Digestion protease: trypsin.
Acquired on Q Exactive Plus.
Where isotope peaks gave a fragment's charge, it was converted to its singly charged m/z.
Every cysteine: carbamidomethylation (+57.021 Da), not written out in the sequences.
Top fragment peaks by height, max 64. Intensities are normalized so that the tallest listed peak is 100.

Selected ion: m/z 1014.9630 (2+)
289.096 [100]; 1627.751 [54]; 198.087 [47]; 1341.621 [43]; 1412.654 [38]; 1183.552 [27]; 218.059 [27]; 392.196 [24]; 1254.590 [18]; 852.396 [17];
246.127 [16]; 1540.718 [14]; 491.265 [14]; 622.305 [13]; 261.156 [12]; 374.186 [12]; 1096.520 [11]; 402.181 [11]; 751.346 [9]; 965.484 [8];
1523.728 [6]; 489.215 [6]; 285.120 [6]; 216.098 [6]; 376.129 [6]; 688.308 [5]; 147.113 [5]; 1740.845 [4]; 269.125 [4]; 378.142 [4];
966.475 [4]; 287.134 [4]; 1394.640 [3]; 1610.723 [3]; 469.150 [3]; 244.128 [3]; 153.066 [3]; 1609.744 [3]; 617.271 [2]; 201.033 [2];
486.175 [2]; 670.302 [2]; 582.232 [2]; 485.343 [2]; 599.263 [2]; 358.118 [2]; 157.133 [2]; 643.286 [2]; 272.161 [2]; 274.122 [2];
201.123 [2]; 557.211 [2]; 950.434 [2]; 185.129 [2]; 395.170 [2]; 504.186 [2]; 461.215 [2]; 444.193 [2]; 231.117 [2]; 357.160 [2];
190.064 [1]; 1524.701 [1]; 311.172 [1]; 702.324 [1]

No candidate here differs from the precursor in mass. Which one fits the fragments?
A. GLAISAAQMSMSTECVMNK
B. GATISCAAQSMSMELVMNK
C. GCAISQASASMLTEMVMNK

Best fit: C
Matched ions (b and y): 4 for A, 4 for B and 22 for C.

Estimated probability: 99%
Annotated peaks:
| m/z | ion |
|---|---|
| 147.113 | y1 |
| 157.133 | int AI-CO |
| 185.129 | int AI |
| 190.064 | a2 |
| 198.087 | int SQ-H2O |
| 201.123 | int IS |
| 216.098 | int SQ |
| 218.059 | b2 |
| 231.117 | int MV |
| 244.128 | y2-NH3 |
| 261.156 | y2 |
| 269.125 | int SQA-H2O |
| 272.161 | int AIS |
| 287.134 | int SQA |
| 289.096 | b3 |
| 374.186 | y3-H2O |
| 392.196 | y3 |
| 402.181 | b4 |
| 461.215 | a5 |
| 489.215 | b5 |
| 491.265 | y4 |
| 599.263 | b6-H2O |
| 617.271 | b6 |
| 622.305 | y5 |
| 670.302 | b7-H2O |
| 688.308 | b7 |
| 751.346 | y6 |
| 852.396 | y7 |
| 965.484 | y8 |
| 1096.520 | y9 |
| 1183.552 | y10 |
| 1254.590 | y11 |
| 1341.621 | y12 |
| 1394.640 | y13-H2O |
| 1412.654 | y13 |
| 1540.718 | y14 |
| 1609.744 | y15-H2O |
| 1610.723 | y15-NH3 |
| 1627.751 | y15 |
| 1740.845 | y16 |